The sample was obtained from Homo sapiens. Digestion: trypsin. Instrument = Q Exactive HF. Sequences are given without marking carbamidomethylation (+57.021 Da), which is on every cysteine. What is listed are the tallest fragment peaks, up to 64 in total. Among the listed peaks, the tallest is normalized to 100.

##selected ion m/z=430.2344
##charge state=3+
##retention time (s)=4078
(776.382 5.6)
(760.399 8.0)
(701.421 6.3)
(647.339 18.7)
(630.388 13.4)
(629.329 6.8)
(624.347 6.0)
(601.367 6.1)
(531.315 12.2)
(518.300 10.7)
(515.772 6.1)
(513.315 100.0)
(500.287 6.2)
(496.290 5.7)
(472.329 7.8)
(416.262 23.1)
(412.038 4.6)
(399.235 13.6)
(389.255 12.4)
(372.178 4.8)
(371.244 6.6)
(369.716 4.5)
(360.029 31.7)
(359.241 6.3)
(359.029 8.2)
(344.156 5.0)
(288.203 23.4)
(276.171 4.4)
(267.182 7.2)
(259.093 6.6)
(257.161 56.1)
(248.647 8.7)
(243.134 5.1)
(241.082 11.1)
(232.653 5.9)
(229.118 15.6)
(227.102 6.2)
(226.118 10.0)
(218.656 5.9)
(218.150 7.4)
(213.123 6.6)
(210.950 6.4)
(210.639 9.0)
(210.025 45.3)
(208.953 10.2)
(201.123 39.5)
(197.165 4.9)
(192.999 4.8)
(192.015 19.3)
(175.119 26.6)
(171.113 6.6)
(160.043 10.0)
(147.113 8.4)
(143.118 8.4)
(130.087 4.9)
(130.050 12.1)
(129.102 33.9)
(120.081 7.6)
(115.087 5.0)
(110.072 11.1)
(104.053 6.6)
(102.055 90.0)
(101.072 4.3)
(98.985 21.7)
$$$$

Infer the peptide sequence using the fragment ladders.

The precursor has m/z 430.2344 and charge 3+, which gives a neutral mass of 1287.681 Da.

y series from the C-terminal end, starting value H2O + H+ (19.018):
y1 175.119: +156.101 = R
y2 288.203: +113.084 = L/I
y3 416.262: +128.059 = Q
y4 513.315: +97.053 = P
Delta (MH+ - last y): 775.37 = a stretch of undetermined residues

b series | from N-terminus | start H+ (1.007):
b2 276.171: +275.164 = possibly F + K (order not shown)
b3 389.255: +113.084 = L/I
b4 518.300: +129.045 = E
b5 647.339: +129.039 = E
b6 776.382: +129.043 = E

Combined: [gap 275.164]LEEEPQLR. These steps give only the mass of each gap. Any L could be I.

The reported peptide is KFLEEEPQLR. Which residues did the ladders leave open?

KF accounts for the 275.164 gap (calc. 275.163).
Whole peptide: calculated 1287.682 Da, measured 1287.681.

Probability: 99%
Peaks accounted for:
| m/z | ion |
|---|---|
| 175.12 | y1 |
| 288.20 | y2 |
| 416.26 | y3 |
| 513.32 | y4 |
| 257.16 | y4++ |
| 276.17 | b2 |
| 389.26 | b3 |
| 518.30 | b4 |
| 647.34 | b5 |
| 776.38 | b6 |
| 399.24 | y3-NH3 |
| 496.29 | y4-NH3 |
| 248.65 | y4-NH3++ |
| 624.35 | y5-H2O |
| 371.24 | b3-H2O |
| 500.29 | b4-H2O |
| 629.33 | b5-H2O |
| 372.18 | internal LEE |
| 101.07 | Imm-Q |
| 102.06 | Imm-E |
| 120.08 | Imm-F |